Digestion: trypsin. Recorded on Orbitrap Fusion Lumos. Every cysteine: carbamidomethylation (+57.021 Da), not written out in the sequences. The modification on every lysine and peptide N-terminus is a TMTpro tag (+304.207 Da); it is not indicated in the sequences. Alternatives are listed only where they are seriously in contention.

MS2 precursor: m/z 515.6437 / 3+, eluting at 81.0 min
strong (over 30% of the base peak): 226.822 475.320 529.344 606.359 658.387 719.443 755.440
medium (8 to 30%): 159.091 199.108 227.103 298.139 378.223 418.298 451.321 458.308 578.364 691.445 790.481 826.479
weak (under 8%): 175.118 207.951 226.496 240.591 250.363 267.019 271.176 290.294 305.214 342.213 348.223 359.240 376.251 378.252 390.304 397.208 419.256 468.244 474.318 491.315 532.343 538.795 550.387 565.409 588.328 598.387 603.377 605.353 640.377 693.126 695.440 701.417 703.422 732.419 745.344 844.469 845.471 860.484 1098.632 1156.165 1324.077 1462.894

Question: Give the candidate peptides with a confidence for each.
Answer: IGMIAPEAVALR
How sure: 99%
Lower-ranked matches: none

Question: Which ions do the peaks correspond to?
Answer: 175.118 (y1), 199.108 (PE-CO internal), 227.103 (PE internal), 271.176 (y2-NH3), 298.139 (APE internal), 305.214 (tag ion), 342.213 (y3-NH3), 359.240 (y3), 378.223 (y7 2+), 390.304 (a1), 397.208 (PEAV internal), 418.298 (b1), 458.308 (y4), 468.244 (PEAVA internal), 475.320 (b2), 529.344 (y5), 578.364 (a3), 606.359 (b3), 640.377 (y6-H2O), 658.387 (y6), 691.445 (a4), 719.443 (b4), 755.440 (y7), 790.481 (b5), 826.479 (y8)

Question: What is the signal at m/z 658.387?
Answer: Identity of m/z 658.387: y6 - the last 6 residues (EAVALR), charge 1+.

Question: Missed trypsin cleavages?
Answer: Zero.

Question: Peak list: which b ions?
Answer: b1, b2, b3, b4 and b5.

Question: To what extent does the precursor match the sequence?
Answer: A theoretical m/z of 515.6433 puts the error at +0.8 ppm.